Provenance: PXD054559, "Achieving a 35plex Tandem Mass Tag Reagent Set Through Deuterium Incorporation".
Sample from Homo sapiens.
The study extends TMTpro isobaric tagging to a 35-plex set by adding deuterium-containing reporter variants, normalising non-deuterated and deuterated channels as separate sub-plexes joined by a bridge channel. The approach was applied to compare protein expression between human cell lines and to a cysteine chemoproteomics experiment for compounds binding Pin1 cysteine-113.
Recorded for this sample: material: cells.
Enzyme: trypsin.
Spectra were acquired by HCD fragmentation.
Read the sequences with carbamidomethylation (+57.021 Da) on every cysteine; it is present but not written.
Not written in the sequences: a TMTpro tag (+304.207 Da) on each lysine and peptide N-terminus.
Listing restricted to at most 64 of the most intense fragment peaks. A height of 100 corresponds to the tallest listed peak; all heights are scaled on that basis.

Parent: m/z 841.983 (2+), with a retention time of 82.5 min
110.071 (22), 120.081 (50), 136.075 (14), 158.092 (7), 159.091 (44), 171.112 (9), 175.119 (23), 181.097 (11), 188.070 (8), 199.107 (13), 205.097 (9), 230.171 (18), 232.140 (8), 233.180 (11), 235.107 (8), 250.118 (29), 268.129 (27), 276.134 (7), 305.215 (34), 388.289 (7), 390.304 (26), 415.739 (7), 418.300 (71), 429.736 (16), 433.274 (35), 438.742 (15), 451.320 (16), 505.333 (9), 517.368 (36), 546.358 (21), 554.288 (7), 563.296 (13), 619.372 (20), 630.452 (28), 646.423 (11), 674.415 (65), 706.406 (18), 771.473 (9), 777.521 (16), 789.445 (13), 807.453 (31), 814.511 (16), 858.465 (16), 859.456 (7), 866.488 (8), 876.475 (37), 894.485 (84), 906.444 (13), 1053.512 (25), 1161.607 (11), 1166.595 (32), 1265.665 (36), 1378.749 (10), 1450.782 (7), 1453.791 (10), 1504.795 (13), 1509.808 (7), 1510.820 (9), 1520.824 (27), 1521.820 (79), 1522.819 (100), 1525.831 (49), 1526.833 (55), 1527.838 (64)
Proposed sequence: LVIFTNQMSIGR
Reliability: 0.99
Modifications: only the fixed ones | Chemical formula: C69[13C]7H128N18[15N]2O20S | Share of listed intensity explained: 27% | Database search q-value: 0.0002 | Protein match: Bifunctional polynucleotide phosphatase/kinase (PNKP, Q96T60) | Taxon: Homo sapiens | Observed mass: 1681.951 Da | Residues the ladder does not order: T5-Q7, M8-I10
Labelled peaks: 120.081 = F immonium, 158.092 = y1-NH3, 175.119 = y1, 232.140 = y2, 305.215 = tag ion, 390.304 = a1, 418.300 = b1, 517.368 = b2, 563.296 = y5, 630.452 = b3, 777.521 = b4, 906.444 = y8, 1053.512 = y9, 1166.595 = y10, 1265.665 = y11